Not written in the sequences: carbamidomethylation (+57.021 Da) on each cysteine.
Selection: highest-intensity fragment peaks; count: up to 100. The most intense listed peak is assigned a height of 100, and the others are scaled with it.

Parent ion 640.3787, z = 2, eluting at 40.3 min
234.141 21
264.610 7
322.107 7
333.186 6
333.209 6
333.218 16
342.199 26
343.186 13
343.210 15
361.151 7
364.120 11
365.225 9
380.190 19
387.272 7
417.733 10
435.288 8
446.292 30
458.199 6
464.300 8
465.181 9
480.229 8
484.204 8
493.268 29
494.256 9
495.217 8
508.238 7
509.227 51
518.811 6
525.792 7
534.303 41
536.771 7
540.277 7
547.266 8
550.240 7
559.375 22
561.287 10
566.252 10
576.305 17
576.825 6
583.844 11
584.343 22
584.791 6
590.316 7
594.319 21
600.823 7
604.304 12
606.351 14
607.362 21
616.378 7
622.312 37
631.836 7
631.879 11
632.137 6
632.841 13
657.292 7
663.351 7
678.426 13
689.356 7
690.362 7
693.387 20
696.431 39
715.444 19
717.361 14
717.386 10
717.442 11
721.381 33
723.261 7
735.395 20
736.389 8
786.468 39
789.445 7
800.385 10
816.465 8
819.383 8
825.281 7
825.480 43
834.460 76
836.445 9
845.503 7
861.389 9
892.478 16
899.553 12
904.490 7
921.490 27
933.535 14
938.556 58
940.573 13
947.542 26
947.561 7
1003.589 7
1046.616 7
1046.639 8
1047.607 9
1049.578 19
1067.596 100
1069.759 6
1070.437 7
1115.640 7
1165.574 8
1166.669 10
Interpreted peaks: [(234.141, "y2"), (333.209, "y3"), (342.199, "b3"), (380.190, "int. LEH"), (417.733, "b7(2+)"), (446.292, "y4"), (493.268, "int. LEHI"), (509.227, "int. ELEH"), (525.792, "y9-17(2+)"), (534.303, "y9(2+)"), (559.375, "y5"), (583.844, "y10(2+)"), (678.426, "y6-18"), (693.387, "a6"), (696.431, "y6"), (721.381, "b6"), (825.480, "y7"), (834.460, "b7"), (938.556, "y8"), (947.542, "b8"), (1046.616, "b9"), (1049.578, "y9-18"), (1067.596, "y9"), (1115.640, "b10-18"), (1166.669, "y10")]
Suggested sequence: LVELEHILVSK
Match probability: 0.99
Theoretical neutral mass: 1278.7547 Da
Intensity explained: 47%
Cleavages seen: 9 of 10
Neutral mass: 1278.743 Da
Residues whose order the peaks leave open: S10-K11

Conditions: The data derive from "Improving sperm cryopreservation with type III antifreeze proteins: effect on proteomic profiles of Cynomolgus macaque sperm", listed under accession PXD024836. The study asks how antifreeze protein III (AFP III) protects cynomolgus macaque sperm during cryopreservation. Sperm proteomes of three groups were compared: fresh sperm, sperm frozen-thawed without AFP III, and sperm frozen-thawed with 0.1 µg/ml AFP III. Conditions of this sample: organism: Macaca fascicularis; material: sperm. Peptides were generated by digestion with trypsin. Spectra from timsTOF Pro.